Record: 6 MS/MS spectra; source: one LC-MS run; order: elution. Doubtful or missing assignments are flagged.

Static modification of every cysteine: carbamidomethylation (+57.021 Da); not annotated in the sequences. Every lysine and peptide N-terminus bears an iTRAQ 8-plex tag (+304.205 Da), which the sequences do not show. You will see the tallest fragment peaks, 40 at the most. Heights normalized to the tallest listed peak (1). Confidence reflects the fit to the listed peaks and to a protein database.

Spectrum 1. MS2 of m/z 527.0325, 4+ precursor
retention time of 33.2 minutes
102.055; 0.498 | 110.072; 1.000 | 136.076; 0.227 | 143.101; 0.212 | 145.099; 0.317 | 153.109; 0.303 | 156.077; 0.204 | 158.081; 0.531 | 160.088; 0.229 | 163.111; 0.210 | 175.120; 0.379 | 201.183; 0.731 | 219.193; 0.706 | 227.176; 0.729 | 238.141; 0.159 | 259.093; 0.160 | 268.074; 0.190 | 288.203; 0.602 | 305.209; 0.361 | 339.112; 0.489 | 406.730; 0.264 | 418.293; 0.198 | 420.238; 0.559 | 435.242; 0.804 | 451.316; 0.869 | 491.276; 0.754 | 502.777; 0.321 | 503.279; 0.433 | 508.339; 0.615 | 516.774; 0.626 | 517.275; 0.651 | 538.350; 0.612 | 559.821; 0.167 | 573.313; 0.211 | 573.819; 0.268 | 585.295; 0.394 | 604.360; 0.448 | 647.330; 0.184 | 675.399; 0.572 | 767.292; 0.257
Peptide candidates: {"DAIAHGYIVDSEGK and a sodium ion in place of a proton (+21.982 Da), position not fixed by the fragments": "90%"}
Precursor neutral mass: 2104.101 Da
Peak assignments: 110.072 = immonium H, 451.316 = y1, 435.242 = b6++, 491.276 = b2, 517.275 = b7++ iso1, 516.774 = b7++, 508.339 = y2, 675.399 = b4, 420.238 = b1, 604.360 = b3, 305.209 = intact tag, 573.819 = b8++ iso1, 406.730 = b5++, 136.076 = immonium Y, 573.313 = b8++, 647.330 = y9++

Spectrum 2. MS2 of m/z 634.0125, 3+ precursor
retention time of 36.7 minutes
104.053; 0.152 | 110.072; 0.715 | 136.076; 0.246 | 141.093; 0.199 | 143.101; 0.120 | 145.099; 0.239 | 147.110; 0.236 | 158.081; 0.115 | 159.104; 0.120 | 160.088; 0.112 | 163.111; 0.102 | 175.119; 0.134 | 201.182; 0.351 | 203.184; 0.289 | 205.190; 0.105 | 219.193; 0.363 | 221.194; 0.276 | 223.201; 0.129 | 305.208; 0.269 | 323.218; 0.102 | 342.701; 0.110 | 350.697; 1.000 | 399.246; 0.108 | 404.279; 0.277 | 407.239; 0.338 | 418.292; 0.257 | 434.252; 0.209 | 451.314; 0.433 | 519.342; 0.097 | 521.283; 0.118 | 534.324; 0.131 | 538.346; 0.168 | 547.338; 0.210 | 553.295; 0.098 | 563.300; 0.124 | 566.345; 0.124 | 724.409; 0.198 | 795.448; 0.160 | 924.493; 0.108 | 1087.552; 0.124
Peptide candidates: {"LEH(ox)LYEAGESK": "75%", "none of these": "25%"}
Precursor neutral mass: 1899.016 Da
Peak assignments: 350.697 = b3++, 110.072 = immonium H, 451.314 = y1, 407.239 = b4++, 305.208 = intact tag, 418.292 = b1, 136.076 = immonium Y, 547.338 = b2, 724.409 = y4, 538.346 = y2, 795.448 = y5, 1087.552 = y7, 924.493 = y6, 553.295 = b6++, 519.342 = a2

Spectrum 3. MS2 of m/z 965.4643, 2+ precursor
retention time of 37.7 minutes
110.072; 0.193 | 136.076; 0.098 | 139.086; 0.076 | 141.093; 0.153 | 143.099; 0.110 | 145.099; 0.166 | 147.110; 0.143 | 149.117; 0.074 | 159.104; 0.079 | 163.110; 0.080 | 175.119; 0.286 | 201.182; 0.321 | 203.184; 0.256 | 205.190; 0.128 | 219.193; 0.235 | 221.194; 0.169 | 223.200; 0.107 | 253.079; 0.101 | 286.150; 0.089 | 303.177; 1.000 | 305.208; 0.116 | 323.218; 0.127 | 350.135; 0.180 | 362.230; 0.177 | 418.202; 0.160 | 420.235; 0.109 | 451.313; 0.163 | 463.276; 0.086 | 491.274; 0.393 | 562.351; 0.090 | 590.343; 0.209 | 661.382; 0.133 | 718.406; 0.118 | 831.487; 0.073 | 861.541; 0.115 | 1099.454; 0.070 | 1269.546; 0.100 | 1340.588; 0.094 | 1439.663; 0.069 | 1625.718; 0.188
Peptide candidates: {"GEVAGLCGTFTDN(deam)QR": "99%"}
Theoretical neutral mass: 1928.9205 Da; Intensity explained: 47%; Precursor neutral mass: 1928.914 Da; Stretches of unproven order: C7-D12
Peak assignments: 303.177 = y2, 491.274 = b2, 175.119 = y1, 590.343 = b3, 362.230 = b1, 418.202 = y3, 661.382 = b4, 718.406 = b5, 1269.546 = y11, 1340.588 = y12, 562.351 = a3, 286.150 = y2-NH3, 463.276 = a2, 831.487 = b6, 1099.454 = y9, 1439.663 = y13

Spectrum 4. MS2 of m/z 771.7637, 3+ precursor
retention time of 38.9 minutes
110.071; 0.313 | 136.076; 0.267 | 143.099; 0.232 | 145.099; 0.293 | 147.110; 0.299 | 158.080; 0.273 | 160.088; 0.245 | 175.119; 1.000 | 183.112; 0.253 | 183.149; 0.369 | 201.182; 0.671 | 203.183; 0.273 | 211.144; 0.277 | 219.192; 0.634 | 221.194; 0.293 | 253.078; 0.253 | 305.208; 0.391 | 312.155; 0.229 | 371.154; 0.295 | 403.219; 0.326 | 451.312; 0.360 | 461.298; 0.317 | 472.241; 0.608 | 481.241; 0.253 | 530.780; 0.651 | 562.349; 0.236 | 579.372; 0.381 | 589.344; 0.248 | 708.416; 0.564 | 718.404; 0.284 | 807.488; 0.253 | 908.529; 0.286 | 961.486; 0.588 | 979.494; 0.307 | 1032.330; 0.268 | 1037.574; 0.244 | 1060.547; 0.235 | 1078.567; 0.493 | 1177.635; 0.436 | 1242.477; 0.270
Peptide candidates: {"GVQESSSVVVETVEKQ": "99%"}
Theoretical neutral mass: 2312.2685 Da; Intensity explained: 32%; Precursor neutral mass: 2312.269 Da; Stretches of unproven order: G1-V2, Q3-E4, K15-Q16
Peak assignments: 961.486 = b7-H2O, 708.416 = y3, 1078.567 = b8, 1177.635 = b9, 579.372 = y2, 461.298 = b2, 979.494 = b7, 908.529 = y5, 718.404 = b4, 807.488 = y4, 1037.574 = y6, 562.349 = y2-NH3, 1060.547 = b8-H2O

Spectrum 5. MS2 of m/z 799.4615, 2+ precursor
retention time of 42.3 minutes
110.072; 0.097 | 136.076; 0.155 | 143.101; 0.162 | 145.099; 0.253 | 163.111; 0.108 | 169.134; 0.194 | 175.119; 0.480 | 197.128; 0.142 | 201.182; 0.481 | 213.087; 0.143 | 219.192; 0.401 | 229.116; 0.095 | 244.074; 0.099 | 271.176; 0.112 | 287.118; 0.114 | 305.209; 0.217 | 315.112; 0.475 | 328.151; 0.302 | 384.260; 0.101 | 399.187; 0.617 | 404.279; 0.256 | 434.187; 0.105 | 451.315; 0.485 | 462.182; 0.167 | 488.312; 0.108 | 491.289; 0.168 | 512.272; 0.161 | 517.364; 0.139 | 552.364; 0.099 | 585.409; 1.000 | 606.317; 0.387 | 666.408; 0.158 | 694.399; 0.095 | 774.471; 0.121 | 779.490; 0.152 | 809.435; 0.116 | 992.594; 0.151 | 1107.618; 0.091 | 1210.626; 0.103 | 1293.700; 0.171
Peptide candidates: {"WN(deam)AIELDK": "30%", "none of these": "70%"}
Precursor neutral mass: 1596.908 Da
Peak assignments: 451.315 = y1, 606.317 = b2, 305.209 = intact tag, 491.289 = b1, 992.594 = y6, 1107.618 = y7

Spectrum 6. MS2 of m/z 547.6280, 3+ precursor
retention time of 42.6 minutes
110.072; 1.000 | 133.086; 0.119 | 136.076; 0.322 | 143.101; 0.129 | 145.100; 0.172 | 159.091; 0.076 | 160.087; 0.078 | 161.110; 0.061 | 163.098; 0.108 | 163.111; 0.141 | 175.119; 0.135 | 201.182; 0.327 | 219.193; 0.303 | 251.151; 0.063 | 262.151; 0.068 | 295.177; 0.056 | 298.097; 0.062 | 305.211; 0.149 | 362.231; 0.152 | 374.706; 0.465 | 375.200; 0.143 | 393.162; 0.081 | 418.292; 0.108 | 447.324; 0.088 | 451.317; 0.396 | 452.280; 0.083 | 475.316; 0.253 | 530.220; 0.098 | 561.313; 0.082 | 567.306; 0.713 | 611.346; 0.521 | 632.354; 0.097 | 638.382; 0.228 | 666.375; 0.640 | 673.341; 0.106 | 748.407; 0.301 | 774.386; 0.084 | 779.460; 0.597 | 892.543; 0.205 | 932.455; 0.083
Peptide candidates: {"GLYAN(deam)GQAWLSR": "75%", "none of these": "25%"}
Precursor neutral mass: 1639.862 Da
Peak assignments: 136.076 = immonium Y, 475.316 = b2, 638.382 = b3, 362.231 = b1, 305.211 = intact tag, 175.119 = y1, 632.354 = y5, 447.324 = a2, 932.455 = y8, 561.313 = y4, 159.091 = immonium W, 262.151 = y2

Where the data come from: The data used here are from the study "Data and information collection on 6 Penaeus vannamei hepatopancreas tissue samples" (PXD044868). Species of origin: Penaeus vannamei. The sample: material: hepatopancreas; treatment: white spot syndrome virus infection; time: 12 h post infection. Peptides were produced with trypsin as the protease. For these measurements the instrument was Q Exactive HF.